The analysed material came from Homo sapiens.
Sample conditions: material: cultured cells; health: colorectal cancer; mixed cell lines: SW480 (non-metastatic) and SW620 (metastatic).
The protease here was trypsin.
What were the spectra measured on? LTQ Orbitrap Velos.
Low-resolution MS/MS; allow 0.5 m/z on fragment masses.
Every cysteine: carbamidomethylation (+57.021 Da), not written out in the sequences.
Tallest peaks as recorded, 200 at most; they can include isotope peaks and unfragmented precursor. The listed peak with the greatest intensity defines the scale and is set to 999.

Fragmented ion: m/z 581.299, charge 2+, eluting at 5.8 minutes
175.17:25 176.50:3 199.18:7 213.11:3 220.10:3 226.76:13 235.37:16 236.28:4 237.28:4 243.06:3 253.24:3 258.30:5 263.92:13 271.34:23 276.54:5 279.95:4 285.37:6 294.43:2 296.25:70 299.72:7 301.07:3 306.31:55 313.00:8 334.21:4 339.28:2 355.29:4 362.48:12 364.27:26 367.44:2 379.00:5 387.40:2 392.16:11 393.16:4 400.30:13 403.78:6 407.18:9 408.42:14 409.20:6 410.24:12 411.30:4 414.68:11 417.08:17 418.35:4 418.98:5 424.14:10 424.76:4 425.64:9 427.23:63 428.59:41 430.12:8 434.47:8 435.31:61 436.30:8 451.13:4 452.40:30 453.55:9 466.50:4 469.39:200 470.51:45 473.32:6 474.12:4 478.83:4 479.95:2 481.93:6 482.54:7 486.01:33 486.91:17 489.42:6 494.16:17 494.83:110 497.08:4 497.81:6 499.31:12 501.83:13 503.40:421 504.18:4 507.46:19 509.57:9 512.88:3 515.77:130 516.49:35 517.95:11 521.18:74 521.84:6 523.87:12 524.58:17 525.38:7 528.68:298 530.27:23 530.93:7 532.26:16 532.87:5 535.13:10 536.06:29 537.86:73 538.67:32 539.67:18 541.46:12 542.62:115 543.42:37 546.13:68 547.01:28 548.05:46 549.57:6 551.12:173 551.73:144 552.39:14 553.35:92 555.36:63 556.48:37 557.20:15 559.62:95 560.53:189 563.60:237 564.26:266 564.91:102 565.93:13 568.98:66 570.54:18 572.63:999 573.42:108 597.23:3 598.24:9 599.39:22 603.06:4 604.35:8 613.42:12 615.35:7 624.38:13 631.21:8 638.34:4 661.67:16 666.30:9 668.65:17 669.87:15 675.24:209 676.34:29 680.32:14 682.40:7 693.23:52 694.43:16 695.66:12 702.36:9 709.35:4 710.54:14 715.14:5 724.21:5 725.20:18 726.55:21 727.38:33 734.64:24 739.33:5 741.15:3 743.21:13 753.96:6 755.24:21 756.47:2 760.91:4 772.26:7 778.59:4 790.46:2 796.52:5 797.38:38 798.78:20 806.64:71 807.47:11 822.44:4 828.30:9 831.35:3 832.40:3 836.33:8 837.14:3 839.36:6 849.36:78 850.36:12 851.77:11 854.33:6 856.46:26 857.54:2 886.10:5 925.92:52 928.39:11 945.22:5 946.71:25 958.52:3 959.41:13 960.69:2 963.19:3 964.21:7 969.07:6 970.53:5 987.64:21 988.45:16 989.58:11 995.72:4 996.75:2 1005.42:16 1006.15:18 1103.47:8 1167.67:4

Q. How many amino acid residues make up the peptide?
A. Number of residues: 8.

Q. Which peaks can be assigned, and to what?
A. y1 at 175.17 | b2-NH3 at 296.25 | y2 at 306.31 | y3 at 435.31 | y3 M+1 at 436.30 | b3-NH3 at 452.40 | b3-NH3 M+1 at 453.55 | b3 at 469.39 | b3 M+1 at 470.51 | y7(2+) at 503.40 | y4-H2O at 546.13 | y4-H2O M+1 at 547.01 | y4 at 564.26 | parent-H2O(2+) at 572.63 | y5-H2O at 675.24 | y5 at 693.23 | y5 M+1 at 694.43 | b5 at 727.38 | y6 at 849.36 | y6 M+1 at 850.36 | b6 at 856.46 | b6 M+1 at 857.54

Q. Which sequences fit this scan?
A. {"RRREEEMR": "confident, 99%"}

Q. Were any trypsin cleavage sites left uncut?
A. Yes; the enzyme missed 3, after R1, R2 and R3.

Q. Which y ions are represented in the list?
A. y1, y2, y3, y4, y5, y6 and y7.